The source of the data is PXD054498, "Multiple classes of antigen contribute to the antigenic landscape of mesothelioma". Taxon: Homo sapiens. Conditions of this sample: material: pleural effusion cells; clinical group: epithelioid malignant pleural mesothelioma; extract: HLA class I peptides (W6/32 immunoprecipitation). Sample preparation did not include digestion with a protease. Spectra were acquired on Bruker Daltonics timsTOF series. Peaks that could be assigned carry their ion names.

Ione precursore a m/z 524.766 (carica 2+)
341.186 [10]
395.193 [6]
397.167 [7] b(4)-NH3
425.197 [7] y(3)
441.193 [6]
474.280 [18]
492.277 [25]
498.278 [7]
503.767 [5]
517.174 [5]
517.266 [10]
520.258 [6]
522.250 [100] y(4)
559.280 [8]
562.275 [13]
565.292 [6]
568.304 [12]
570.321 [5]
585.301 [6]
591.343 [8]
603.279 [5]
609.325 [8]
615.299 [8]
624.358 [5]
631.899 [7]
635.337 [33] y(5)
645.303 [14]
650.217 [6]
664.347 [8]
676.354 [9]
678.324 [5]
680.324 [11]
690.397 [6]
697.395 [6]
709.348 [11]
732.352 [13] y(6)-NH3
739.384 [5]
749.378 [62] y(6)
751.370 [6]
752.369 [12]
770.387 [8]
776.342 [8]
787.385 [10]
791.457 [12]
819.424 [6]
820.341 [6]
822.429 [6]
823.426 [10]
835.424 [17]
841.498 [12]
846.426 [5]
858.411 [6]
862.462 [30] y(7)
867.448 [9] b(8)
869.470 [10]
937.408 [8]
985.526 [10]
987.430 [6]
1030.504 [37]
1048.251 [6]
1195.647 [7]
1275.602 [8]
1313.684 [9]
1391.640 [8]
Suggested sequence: GEINLPKDY
Confidence in the match: near certain, 99%
Calculated monoisotopic mass: 1047.5237 Da | Bond coverage: 6 of 8 | Protein: E3 ubiquitin-protein ligase RNF213 (RNF213, Q63HN8) | Species: Homo sapiens | Measured neutral mass: 1047.517 Da | Stretches of unproven order: G1-E2, K7-D8